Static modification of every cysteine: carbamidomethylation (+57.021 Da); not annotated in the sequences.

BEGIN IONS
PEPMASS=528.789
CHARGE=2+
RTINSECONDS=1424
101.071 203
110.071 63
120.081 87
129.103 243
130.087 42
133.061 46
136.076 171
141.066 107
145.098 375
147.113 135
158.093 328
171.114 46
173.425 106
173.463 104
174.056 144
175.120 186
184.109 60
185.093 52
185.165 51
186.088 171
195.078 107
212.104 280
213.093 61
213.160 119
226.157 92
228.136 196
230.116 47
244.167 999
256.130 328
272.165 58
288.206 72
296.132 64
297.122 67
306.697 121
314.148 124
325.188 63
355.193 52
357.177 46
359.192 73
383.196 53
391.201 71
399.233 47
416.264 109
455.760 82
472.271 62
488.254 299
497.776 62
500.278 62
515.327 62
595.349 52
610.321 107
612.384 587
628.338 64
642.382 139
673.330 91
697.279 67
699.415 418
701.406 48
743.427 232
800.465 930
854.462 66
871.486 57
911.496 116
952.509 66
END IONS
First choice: NAQTGLLDPK, firm
Elemental formula: C45H77N13O16
Monoisotopic mass: 1055.5611 Da
Share of listed intensity explained: 32%
Bond coverage: 7 of 9
Protein: Uncharacterized protein (HMPREF0397_1545, D5REB0)
Location: 48-57
Residues whose order the peaks leave open: N1-A2, G5-L6
Fragment assignments: 244.167 = y2, 158.093 = a2, 129.103 = y1-H2O, 743.427 = y7, 101.071 = imm. Q, 186.088 = b2, 642.382 = y6, 147.113 = y1, 314.148 = b3, 226.157 = y2-H2O, 359.192 = y3, 297.122 = b3-NH3, 854.462 = y8-NH3, 296.132 = b3-H2O, 472.271 = y4, 871.486 = y8, 130.087 = y1-NH3

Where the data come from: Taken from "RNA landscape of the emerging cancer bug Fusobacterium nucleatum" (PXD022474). Taxonomy: Fusobacterium nucleatum subsp. nucleatum ATCC 23726. For digestion, trypsin was used. Instrument = Orbitrap Fusion; fragmentation = HCD.